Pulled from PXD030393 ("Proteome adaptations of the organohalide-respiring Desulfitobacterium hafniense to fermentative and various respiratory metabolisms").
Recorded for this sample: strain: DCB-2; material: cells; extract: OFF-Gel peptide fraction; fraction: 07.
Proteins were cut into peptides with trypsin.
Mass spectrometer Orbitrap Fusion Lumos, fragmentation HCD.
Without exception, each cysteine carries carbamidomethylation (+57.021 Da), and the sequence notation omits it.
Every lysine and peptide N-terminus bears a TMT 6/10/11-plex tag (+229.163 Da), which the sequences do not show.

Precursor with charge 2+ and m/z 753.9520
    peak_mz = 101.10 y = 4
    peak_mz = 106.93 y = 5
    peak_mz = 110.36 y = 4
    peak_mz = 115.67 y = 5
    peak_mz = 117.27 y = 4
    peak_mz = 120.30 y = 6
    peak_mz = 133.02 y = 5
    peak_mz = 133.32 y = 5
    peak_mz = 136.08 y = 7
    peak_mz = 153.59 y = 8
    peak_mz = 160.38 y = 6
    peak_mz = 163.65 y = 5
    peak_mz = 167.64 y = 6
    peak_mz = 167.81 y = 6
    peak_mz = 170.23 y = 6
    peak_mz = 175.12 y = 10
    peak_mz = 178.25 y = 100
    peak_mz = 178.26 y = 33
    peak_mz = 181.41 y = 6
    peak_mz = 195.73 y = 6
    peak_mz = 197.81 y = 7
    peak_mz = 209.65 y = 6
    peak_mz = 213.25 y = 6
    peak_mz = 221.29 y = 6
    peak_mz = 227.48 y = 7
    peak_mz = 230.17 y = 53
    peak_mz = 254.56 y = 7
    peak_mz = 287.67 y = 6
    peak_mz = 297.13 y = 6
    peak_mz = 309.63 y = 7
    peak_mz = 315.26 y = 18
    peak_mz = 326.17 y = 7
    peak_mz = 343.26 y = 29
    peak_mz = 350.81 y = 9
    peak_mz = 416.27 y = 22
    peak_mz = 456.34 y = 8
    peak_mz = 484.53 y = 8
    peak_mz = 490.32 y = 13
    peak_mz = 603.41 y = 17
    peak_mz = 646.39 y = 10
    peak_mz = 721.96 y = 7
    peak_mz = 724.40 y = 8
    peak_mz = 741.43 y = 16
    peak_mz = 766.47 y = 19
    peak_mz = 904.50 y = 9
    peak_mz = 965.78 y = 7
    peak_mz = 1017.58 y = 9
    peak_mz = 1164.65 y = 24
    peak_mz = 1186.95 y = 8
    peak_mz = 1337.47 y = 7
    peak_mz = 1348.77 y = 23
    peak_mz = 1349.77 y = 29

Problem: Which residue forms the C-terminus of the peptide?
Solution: R (arginine).

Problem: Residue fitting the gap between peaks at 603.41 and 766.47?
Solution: With a residue mass of 163.06, tyrosine (Y) matches the gap of 163.06.

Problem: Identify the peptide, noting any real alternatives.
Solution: IFIYPVEGAIR
Posterior probability: 99%

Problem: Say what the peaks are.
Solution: 136.08 = immonium Y, 175.12 = y1, 230.17 = intact tag, 315.26 = a1, 326.17 = internal PVE, 343.26 = b1, 416.27 = y4, 490.32 = b2, 603.41 = b3, 724.40 = y7-NH3, 741.43 = y7, 766.47 = b4, 904.50 = y8, 1017.58 = y9, 1164.65 = y10